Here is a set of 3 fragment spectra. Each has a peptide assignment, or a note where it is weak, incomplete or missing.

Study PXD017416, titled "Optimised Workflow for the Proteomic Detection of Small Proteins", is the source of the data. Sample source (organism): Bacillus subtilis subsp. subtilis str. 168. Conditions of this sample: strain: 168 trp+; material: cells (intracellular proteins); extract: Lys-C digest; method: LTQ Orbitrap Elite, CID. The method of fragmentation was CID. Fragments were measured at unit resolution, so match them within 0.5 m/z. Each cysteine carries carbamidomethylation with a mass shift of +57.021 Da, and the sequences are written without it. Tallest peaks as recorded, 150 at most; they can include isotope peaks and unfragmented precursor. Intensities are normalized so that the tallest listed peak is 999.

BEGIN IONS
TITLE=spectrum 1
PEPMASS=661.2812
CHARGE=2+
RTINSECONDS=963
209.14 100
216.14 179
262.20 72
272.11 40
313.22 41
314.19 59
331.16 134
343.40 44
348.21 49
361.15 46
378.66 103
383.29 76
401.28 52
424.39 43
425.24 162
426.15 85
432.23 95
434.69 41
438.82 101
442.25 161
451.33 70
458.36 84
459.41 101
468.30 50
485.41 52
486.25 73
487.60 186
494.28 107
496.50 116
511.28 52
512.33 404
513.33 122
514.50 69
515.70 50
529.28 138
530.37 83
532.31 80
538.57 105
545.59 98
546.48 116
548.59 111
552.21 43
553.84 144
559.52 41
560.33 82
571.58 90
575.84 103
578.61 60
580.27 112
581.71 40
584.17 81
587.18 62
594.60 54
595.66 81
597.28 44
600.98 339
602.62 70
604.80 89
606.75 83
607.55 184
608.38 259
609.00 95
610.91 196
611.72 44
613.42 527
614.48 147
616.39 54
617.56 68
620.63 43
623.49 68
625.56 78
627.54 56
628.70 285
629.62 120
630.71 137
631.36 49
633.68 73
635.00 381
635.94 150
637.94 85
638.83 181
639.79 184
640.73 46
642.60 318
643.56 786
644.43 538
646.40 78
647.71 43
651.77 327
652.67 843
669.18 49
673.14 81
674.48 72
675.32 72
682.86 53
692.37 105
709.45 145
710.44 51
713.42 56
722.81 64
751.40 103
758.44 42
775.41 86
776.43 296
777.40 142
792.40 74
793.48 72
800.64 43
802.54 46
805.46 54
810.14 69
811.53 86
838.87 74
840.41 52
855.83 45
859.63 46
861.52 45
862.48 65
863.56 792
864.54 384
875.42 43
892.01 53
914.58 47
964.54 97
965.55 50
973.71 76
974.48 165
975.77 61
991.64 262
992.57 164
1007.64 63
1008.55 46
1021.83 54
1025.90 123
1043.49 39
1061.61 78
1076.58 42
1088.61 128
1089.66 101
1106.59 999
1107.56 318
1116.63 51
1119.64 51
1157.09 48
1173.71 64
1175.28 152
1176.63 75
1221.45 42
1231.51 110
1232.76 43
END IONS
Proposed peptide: TNDQSYTSYDK
Estimated confidence: 99%
Modified residues: none; Cleavages seen: 9 of 10; Stretches of unproven order: D10-K11
Peak labels:
| m/z | ion |
|---|---|
| 262.20 | y2 |
| 425.24 | y3 |
| 512.33 | y4 |
| 613.42 | y5 |
| 776.43 | y6 |
| 863.56 | y7 |
| 991.64 | y8 |
| 496.50 | y8++ |
| 1106.59 | y9 |
| 553.84 | y9++ |
| 610.91 | y10++ |
| 216.14 | b2 |
| 331.16 | b3 |
| 459.41 | b4 |
| 709.45 | b6 |
| 758.44 | y6-H2O |
| 974.48 | y8-NH3 |
| 1088.61 | y9-H2O |
| 313.22 | b3-H2O |
| 314.19 | b3-NH3 |
| 442.25 | b4-NH3 |
| 529.28 | b5-NH3 |
| 692.37 | b6-NH3 |
| 792.40 | b7-H2O |
| 1043.49 | b9-NH3 |
| 652.67 | prec-H2O++ |
| 513.33 | y4 13C |
| 614.48 | y5 13C |
| 710.44 | b6 13C |
| 777.40 | y6 13C |
| 864.54 | y7 13C |
| 992.57 | y8 13C |
| 1089.66 | y9-H2O 13C |
| 1107.56 | y9 13C |

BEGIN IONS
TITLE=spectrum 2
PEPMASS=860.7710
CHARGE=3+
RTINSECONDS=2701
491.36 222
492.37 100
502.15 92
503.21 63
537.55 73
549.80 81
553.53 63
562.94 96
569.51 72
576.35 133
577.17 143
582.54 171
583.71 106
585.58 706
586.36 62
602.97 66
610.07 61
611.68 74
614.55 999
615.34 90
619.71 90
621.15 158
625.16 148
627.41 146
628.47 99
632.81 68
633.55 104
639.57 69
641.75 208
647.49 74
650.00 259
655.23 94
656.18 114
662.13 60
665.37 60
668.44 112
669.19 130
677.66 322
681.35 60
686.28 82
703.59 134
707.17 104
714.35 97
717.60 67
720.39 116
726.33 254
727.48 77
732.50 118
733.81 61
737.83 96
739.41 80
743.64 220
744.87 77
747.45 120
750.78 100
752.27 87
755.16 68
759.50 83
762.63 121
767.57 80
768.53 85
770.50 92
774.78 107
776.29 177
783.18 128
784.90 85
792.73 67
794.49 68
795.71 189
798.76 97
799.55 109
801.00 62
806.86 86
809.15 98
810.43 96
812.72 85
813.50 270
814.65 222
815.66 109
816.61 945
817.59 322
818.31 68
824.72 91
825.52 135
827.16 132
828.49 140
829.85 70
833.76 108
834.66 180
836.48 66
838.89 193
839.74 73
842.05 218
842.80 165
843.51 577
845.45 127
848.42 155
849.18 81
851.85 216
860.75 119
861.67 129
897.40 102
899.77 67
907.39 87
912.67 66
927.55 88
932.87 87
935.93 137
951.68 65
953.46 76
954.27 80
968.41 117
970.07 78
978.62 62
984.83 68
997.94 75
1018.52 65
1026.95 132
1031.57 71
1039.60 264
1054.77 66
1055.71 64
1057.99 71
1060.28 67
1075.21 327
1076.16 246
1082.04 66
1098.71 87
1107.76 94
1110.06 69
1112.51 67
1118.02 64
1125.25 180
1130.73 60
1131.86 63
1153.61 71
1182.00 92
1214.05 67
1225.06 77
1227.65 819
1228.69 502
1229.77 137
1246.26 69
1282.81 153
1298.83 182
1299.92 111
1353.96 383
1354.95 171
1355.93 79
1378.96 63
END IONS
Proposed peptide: ELASRNITVNAIAPGFISTDM(ox)TDK
Estimated confidence: 90%
Modified residues: oxidation on M21; Cleavages seen: 7 of 23; Stretches of unproven order: E1-V9, G15-I17, S18-K24
Peak labels:
| m/z | ion |
|---|---|
| 813.50 | y7 |
| 1130.73 | y10 |
| 1227.65 | y11 |
| 614.55 | y11++ |
| 1298.83 | y12 |
| 650.00 | y12++ |
| 984.83 | b9 |
| 1098.71 | b10 |
| 585.58 | b11++ |
| 1282.81 | b12 |
| 1353.96 | b13 |
| 677.66 | b13++ |
| 767.57 | b7-NH3 |
| 726.33 | y6 or b14++ |
| 1228.69 | y11 13C |
| 1299.92 | y12 13C |
| 1354.95 | b13 13C |

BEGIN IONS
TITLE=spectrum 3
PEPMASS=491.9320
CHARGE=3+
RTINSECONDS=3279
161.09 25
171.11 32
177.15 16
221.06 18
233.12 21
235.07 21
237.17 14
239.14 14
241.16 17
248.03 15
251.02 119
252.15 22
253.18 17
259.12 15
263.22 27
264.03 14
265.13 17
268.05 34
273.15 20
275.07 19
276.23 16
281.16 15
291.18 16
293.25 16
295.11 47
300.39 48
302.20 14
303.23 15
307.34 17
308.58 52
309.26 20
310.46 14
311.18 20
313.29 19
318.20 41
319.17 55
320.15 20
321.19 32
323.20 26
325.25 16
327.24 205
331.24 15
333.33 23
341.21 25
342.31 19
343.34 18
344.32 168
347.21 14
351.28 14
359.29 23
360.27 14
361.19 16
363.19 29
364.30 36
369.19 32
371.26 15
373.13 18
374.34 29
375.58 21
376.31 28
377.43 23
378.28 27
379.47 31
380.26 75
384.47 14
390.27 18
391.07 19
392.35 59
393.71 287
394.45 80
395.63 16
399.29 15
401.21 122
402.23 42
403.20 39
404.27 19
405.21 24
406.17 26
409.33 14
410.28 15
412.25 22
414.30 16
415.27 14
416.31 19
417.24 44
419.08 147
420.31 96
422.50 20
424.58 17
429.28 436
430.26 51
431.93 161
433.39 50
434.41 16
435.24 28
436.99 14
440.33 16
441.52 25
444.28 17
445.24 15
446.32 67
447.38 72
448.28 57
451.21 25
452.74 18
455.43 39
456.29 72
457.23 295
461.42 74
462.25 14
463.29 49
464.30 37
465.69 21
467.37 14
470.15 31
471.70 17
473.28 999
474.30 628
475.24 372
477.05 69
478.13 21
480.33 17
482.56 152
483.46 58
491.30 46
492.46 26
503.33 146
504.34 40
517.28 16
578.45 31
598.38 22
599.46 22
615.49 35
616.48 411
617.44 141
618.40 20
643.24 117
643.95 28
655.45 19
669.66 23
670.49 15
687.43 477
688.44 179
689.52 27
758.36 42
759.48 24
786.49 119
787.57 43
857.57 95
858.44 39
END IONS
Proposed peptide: M(ox)NELLAGLQNVQK
Estimated confidence: 40%
Also possible: GMEQAVAVAIENLK picked at isotope +1 [25%]
More than one sequence is compatible with the scan.
Peak labels for the first candidate:
| m/z | ion |
|---|---|
| 374.34 | y3 |
| 616.48 | y5 |
| 786.49 | y7 |
| 393.71 | y7++ |
| 857.57 | y8 |
| 429.28 | y8++ |
| 363.19 | a3 |
| 787.57 | y7 13C |